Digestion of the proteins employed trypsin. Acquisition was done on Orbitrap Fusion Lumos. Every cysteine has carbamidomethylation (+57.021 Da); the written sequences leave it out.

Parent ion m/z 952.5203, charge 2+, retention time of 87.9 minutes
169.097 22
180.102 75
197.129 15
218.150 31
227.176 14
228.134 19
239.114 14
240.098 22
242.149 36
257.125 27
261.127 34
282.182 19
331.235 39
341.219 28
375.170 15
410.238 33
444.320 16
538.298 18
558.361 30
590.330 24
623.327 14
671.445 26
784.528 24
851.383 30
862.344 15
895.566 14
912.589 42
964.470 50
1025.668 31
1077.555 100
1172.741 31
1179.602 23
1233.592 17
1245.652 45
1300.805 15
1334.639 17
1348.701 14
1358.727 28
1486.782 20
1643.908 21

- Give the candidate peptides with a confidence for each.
  IM[Oxidation]NNDQFIQIINIIAK, probability 99%

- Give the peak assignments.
  y8 (912.59); y3 (331.24); b2 (261.13); y9 (1025.67); y2 (218.15); y10 (1172.74); y5 (558.36); IIN internal (341.22); y6 (671.45); y7 (784.53); y14 (1643.91); b10 (1233.59); y4 (444.32); y11 (1300.81); b3 (375.17); b2-64 (197.13); b7-17 (862.34); y8-17 (895.57)